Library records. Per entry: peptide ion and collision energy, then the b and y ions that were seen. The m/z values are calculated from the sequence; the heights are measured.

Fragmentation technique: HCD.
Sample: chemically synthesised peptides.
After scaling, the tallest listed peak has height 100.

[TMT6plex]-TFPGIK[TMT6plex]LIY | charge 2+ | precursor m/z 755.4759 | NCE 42
182.08	1	y1+
295.17	1	y2+
331.22	100	b1+
468.31	4	y6++
478.29	78	b2+
551.85	78	b6++
575.34	4	b3+
608.40	38	b7++
632.36	34	b4+
664.94	14	b8++
745.44	26	b5+
765.51	29	y4+
878.59	7	y5+
935.61	10	y6+
1032.67	52	y7+
1179.73	10	y8+

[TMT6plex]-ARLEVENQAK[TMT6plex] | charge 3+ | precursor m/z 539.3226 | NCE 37
229.16	15	b2++
285.70	3	b3++
301.21	3	b1+
345.21	3	y4++
350.22	62	b4++
376.28	79	y1+
399.76	9	b5++
447.31	100	y2+
457.31	8	b2+
464.28	56	b6++
521.30	37	b7++
575.37	35	y3+
585.33	44	b8++
620.85	19	b9++
658.38	4	y9++
689.41	44	y4+
699.44	14	b4+
798.50	8	b5+
818.46	19	y5+
917.53	10	y6+
927.55	17	b6+
1041.59	16	b7+
1046.57	3	y7+
1159.65	4	y8+
1169.65	8	b8+
1240.68	7	b9+

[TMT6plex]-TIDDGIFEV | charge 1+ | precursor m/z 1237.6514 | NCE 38
331.22	84	b1+
444.30	39	b2+
559.33	61	b3+
674.36	100	b4+
731.38	83	b5+
844.46	28	b6+
991.53	10	b7+
1120.57	7	b8+

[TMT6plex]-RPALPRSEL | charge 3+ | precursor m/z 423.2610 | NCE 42
132.10	40	y1+
193.64	54	b1++
277.68	36	b3++
301.17	2	y5++
334.23	89	b4++
348.18	1	y3+
382.75	25	b5++
386.27	10	b1+
441.76	3	y8++
460.80	2	b6++
483.32	4	b2+
504.28	8	y4+
554.36	7	b3+
601.33	100	y5+
667.45	11	b4+
714.41	12	y6+
764.50	2	b5+
785.45	11	y7+
882.50	25	y8+

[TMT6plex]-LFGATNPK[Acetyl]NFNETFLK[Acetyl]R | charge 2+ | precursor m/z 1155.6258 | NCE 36
175.12	34	y1+
343.25	100	b1+
345.22	12	y2+
458.31	9	y3+
490.32	28	b2+
547.34	45	b3+
605.38	9	y4+
618.38	41	b4+
706.42	23	y5+
719.43	32	b5+
833.47	54	b6+
1096.58	14	y8+
1100.63	13	b8+
1210.62	13	y9+
1361.74	7	b10+
1477.78	29	y11+